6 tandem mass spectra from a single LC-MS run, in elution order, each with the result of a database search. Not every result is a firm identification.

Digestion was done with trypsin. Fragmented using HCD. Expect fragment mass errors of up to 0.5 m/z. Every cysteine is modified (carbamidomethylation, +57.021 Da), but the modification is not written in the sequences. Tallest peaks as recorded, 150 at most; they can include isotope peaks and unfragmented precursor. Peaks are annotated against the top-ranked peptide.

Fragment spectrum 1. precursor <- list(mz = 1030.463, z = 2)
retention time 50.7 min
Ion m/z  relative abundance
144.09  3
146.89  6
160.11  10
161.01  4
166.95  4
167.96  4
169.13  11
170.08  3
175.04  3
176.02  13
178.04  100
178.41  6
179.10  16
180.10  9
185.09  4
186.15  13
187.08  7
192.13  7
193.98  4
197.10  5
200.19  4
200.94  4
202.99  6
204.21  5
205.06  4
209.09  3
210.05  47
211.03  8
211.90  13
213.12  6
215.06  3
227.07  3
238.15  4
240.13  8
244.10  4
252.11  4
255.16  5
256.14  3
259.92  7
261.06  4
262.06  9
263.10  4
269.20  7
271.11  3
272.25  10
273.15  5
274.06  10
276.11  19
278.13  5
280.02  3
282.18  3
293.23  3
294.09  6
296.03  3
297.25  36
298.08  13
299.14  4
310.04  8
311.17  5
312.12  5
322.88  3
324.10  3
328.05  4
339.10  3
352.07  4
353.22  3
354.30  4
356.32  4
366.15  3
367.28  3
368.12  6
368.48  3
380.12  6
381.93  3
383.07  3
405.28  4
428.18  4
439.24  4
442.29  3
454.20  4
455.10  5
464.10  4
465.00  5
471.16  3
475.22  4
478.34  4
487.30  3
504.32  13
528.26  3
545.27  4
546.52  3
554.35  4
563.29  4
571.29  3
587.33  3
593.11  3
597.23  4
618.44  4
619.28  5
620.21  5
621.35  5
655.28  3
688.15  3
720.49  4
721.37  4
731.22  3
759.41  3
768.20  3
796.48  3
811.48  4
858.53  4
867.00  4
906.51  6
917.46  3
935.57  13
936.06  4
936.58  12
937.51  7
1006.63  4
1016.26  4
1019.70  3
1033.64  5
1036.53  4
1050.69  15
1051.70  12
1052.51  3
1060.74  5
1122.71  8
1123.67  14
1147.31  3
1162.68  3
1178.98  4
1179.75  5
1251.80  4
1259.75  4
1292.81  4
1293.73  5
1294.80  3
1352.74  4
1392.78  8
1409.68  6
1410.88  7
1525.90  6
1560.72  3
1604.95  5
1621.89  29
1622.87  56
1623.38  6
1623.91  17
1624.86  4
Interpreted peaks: 175.04: y1, 240.13: b3, 276.11: y2, 293.23: b4-H2O, 405.28: y3, 439.24: b5, 487.30: y4-NH3, 504.32: y4, 619.28: y5, 720.49: y6, 906.51: y7, 1352.74: y11, 1409.68: y12, 1410.88: y12 13C, 1621.89: y14
Proposed peptide: AAPAQPDGTESEWTDVETR
Estimated probability: 90%
Intensity explained: 11%; Specificity: one end was not made by the enzyme; Order not fixed by the main ion series: A1-P3, A4-Q5, P6-D7, T9-E12

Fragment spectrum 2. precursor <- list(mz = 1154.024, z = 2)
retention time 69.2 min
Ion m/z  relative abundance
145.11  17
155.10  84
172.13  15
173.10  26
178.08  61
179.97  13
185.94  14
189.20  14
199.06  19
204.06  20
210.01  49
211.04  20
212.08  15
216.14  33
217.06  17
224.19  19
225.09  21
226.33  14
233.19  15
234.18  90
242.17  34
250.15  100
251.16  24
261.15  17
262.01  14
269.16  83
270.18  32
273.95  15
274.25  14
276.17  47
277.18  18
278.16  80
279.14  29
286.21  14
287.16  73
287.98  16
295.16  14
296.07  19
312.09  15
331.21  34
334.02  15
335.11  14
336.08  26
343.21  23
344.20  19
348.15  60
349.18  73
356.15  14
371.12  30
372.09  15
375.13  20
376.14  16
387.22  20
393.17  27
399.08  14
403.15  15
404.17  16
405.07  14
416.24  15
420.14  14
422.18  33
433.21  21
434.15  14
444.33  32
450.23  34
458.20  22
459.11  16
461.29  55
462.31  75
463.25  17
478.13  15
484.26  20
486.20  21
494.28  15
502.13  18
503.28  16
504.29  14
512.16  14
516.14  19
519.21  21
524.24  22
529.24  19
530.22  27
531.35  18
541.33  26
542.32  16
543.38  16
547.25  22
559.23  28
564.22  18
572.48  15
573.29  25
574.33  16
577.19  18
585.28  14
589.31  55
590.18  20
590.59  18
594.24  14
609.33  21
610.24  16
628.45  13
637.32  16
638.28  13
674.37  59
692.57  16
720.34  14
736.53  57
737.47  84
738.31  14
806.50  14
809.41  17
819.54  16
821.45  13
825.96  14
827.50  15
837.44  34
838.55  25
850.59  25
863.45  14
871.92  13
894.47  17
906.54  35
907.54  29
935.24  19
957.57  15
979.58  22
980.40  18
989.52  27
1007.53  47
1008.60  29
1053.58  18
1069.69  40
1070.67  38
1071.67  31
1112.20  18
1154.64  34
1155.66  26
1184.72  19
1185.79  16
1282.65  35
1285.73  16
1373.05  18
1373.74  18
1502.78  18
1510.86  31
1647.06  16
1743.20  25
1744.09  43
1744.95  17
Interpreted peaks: 145.11: a2, 155.10: b2-H2O, 173.10: b2, 234.18: y2, 269.16: b3-H2O, 287.16: b3, 349.18: y3, 433.21: b4-NH3, 444.33: y4-H2O, 450.23: b4, 462.31: y4, 463.25: y4 13C, 547.25: b5-NH3, 564.22: b5, 573.29: y5-NH3, 737.47: y6, 738.31: y6 13C, 850.59: y7, 907.54: y8, 1053.58: y9-NH3, 1373.74: y12, 1502.78: y13
Proposed peptide: ATNYNPGSESTDYGIFQIN[+0.9840]SK
Estimated probability: 80%
Not ruled out: ATNYNPGSESTDYGIFQ[+0.9840]INSK [15%]
The doubt is over which residue is modified.

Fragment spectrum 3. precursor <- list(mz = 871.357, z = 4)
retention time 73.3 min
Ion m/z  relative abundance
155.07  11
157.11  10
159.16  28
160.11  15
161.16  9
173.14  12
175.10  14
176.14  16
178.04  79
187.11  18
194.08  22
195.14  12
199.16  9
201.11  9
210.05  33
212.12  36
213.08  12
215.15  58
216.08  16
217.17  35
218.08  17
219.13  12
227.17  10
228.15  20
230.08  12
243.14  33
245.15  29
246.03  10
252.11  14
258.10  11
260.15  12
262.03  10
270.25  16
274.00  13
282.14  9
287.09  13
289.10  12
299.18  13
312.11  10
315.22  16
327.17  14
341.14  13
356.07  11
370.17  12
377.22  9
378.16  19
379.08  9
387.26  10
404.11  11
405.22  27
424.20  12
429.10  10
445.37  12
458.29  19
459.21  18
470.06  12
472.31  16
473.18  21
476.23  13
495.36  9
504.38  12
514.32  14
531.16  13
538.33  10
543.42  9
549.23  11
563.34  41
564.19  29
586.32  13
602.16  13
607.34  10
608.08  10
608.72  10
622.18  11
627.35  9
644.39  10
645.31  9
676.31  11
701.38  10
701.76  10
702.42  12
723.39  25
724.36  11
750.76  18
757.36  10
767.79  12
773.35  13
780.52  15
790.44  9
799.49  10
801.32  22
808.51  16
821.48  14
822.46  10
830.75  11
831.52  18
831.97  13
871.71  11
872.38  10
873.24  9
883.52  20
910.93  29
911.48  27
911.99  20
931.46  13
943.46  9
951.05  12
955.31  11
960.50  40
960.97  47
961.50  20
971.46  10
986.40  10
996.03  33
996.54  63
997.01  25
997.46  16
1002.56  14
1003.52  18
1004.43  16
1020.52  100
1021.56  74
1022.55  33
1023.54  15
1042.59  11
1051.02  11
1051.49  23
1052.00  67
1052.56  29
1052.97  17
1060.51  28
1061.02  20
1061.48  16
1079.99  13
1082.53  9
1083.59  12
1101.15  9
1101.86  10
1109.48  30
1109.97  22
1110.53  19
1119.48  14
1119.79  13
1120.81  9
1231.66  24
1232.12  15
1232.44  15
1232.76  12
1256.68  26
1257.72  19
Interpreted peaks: 159.16: imm. W, 215.15: a2, 243.14: b2, 387.26: b4, 458.29: b5, 563.34: y5, 627.35: b6-NH3, 644.39: b6, 701.38: b7, 723.39: y6, 724.36: y6 13C, 831.97: b15 2+, 883.52: y7, 910.93: y14 2+, 960.50: y15 2+, 996.03: y16 2+, 1020.52: y8, 1052.00: y26 3+, 1119.48: y9, 1231.66: y20 2+, 1256.68: y10, 1257.72: y10 13C
Proposed peptide: LQ[+0.9840]SGAWGCCPFVQAVCCEDHVHCCPSGFR
Estimated probability: 95%
Intensity explained: 23%; Order not fixed by the main ion series: L1-Q2, P10-Q13, C16-D19, P25-R29

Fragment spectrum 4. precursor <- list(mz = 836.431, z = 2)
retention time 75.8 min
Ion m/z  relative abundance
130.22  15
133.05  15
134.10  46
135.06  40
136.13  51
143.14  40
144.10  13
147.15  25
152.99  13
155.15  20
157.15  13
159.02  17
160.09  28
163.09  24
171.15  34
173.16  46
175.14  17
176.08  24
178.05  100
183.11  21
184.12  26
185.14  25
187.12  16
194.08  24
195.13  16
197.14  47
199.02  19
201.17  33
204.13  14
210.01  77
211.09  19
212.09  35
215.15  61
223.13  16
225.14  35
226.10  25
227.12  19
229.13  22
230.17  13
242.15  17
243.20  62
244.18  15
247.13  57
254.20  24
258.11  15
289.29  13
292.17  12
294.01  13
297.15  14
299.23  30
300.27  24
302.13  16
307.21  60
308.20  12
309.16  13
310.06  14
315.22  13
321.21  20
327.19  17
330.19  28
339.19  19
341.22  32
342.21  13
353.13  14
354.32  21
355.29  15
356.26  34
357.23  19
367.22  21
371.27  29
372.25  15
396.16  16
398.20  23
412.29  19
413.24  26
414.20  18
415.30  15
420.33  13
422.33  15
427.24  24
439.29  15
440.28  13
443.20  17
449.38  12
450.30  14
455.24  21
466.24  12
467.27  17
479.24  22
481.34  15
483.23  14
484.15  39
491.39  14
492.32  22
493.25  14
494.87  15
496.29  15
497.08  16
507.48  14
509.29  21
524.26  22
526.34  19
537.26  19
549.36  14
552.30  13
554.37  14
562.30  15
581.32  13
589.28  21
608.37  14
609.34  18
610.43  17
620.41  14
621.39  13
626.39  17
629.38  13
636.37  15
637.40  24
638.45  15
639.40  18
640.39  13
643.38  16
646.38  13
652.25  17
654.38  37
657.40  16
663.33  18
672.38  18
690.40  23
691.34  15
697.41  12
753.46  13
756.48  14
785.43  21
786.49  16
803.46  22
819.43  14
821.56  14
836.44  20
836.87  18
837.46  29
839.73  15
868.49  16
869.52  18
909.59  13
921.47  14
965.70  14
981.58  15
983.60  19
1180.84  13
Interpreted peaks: 134.10: y1, 143.14: a2, 171.15: b2, 247.13: y2, 299.23: b3, 396.16: b4-NH3, 413.24: b4, 524.26: b5-NH3, 626.39: a6, 636.37: b6-H2O, 637.40: b6-NH3, 654.38: b6, 697.41: a7, 983.60: b10
Proposed peptide: GLQNQIANSGLTVELD
Estimated probability: 75%

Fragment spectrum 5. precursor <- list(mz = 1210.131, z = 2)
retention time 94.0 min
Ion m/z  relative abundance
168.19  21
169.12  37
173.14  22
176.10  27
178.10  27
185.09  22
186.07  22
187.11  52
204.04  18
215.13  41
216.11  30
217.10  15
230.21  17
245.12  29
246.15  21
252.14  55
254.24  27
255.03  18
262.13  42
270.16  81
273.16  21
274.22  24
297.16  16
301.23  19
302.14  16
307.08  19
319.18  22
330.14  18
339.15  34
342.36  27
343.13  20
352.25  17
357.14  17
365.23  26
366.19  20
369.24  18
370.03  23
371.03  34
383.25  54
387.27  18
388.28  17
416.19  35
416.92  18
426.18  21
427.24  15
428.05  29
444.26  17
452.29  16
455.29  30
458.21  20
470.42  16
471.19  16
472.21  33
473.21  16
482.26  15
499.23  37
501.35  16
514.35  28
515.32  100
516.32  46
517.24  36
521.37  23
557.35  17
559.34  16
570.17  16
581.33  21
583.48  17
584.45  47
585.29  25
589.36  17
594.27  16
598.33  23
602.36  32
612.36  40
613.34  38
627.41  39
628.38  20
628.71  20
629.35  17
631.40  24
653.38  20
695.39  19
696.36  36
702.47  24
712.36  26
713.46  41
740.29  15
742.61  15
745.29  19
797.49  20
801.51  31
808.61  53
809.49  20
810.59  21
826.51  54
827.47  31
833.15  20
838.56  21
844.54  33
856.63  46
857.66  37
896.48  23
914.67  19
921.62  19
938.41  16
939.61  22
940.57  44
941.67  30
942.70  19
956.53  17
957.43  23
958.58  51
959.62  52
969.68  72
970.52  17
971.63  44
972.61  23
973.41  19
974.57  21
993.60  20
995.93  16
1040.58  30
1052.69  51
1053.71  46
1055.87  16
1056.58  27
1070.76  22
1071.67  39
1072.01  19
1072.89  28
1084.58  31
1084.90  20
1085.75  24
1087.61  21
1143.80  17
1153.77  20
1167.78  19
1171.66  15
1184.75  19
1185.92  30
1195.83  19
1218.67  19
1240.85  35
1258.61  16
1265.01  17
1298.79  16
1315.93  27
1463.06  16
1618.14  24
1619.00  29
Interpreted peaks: 185.09: b2, 254.24: b3-H2O, 270.16: y2-H2O, 383.25: y3-H2O, 482.26: b5, 515.32: y4, 516.32: y4 13C, 612.36: y5, 695.39: y6-H2O, 713.46: y6, 797.49: b8, 826.51: y7, 827.47: y7 13C, 940.57: a10 or y8-NH3, 957.43: y8, 969.68: y17 2+, 1153.77: y21 2+
Proposed peptide: LASLPMALGNPM[+15.9949]YSMITPNILR
Estimated probability: 65%
Not ruled out: LASLPMALGNPMYSM[+15.9949]ITPNILR [10%]; LASLPM[+15.9949]ALGNPMYSMITPNILR [5%]; LASLPMALGNP[+15.9949]MYSMITPNILR [5%]
The doubt is over which residue is modified.

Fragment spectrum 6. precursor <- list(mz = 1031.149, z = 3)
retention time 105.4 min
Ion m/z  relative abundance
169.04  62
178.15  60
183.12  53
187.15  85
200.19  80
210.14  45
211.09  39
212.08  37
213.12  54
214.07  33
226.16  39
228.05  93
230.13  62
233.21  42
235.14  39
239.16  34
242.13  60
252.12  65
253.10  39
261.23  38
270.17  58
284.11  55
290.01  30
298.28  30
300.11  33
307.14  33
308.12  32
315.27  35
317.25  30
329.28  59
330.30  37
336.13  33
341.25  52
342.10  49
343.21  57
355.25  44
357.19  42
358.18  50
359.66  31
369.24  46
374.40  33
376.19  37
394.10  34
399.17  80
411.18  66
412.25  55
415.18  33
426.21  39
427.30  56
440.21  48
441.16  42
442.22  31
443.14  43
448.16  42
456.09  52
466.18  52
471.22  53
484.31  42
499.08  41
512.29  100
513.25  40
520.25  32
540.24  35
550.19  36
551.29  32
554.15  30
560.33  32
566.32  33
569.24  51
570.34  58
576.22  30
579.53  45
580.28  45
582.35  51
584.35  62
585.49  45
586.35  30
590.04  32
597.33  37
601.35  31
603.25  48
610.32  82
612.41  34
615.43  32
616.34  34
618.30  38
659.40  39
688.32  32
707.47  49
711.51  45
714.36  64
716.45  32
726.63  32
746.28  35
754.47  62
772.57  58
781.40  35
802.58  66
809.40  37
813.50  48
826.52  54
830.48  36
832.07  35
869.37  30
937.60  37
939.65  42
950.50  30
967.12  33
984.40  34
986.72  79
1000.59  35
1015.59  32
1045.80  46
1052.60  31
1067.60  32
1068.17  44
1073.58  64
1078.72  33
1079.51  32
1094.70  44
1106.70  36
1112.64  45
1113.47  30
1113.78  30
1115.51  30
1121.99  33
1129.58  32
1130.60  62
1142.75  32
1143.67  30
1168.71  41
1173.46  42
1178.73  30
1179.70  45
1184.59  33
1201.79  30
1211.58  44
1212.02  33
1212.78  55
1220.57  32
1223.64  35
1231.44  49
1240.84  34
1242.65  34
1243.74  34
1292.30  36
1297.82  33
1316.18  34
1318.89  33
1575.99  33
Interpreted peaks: no ion series assigned
Proposed peptide: none found